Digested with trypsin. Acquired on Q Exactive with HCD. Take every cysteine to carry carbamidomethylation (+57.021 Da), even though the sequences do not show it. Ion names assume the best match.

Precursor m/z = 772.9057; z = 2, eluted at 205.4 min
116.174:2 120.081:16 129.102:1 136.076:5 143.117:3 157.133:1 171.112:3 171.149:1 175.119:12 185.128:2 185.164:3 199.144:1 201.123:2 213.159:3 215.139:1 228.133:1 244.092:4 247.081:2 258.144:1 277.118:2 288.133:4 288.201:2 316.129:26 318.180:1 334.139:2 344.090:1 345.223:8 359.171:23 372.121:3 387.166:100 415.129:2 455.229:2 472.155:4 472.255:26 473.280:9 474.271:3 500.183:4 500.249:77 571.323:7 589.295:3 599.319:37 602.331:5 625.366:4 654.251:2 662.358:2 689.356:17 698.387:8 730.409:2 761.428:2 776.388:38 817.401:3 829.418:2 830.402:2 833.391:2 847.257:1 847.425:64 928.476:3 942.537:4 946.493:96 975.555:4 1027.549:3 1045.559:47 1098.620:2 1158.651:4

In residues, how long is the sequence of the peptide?
It has 15 residues.

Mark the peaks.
{"y1": 175.119, "y2": 288.201, "y3": 345.223, "y4": 473.280, "y5": 602.331, "y6": 689.356, "y7": 776.388, "y8": 847.425, "y9": 946.493, "y10": 1045.559, "y11": 1158.651, "b3": 316.129, "b4": 387.166, "b5": 500.249, "b6": 599.319, "b7": 698.387, "y8-H2O": 829.418, "y8-NH3": 830.402, "y9-H2O": 928.476, "y10-H2O": 1027.549, "a3": 288.133, "a4": 359.171, "a5": 472.255, "a6": 571.323, "internal-VA-CO": 143.117, "internal-AL-CO": 157.133, "internal-VA": 171.112, "internal-VV-CO": 171.149, "internal-AL": 185.128, "internal-LV-CO": 185.164, "internal-VV": 199.144, "internal-LV": 213.159, "internal-VAS": 258.144, "Imm-F": 120.081}

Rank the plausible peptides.
[-17.0265]-QGFALVVASSEQGLR
Match probability: 0.99

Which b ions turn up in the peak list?
b3, b4, b5, b6 and b7.

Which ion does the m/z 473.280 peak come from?
The peak at m/z 473.280 is the ion y4, which here means the last 4 residues (QGLR), charge 1+.

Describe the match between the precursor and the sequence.
The error is -1.7 ppm relative to the theoretical m/z of 772.9070.

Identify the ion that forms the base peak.
m/z 387.166 is identified as b4, representing the first 4 residues (QGFA), charge 1+.